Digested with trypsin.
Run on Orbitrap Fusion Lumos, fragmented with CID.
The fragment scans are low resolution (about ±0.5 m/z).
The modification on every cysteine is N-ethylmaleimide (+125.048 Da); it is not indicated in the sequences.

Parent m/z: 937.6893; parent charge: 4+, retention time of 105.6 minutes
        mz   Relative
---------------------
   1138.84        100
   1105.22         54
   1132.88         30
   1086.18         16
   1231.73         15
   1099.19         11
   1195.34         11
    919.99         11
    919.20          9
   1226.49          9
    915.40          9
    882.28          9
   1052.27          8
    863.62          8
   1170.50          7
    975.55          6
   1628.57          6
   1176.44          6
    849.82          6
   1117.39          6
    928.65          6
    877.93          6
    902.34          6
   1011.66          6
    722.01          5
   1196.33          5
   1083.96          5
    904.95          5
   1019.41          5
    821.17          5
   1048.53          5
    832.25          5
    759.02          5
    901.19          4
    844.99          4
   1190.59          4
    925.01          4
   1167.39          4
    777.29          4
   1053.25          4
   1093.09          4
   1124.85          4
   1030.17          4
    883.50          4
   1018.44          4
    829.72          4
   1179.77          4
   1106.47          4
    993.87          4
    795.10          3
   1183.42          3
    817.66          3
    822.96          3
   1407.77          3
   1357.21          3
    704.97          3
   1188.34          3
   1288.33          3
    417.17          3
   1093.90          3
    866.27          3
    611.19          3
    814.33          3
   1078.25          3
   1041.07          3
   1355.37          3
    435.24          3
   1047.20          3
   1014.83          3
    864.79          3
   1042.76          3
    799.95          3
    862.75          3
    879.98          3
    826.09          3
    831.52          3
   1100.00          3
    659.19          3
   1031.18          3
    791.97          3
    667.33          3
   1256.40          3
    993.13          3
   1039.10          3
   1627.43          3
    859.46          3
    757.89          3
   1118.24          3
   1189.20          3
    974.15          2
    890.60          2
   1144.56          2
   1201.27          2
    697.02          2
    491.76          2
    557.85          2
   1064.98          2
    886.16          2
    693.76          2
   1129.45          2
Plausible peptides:
1) YGITGTTEIVHNPSYEM(+15.99)LFEEETRPDLEGFEK - 0.99
Chemical formula: C166H247N39O58S | Share of listed intensity explained: 22% | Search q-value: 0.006 | Precursor neutral mass: 3746.728 Da | Order taken from the database: Y1-T4, G5-V10, H11-N12, P13-E16, L18-K32
Matched peaks:
- b4, 435.24
- b16(2+), 882.28
- y15(2+), 919.99
- y28-H2O(3+), 1099.19
- y28(3+), 1105.22
- y29-H2O(3+), 1132.88
- y20(2+), 1231.73
- y22(2+), 1357.21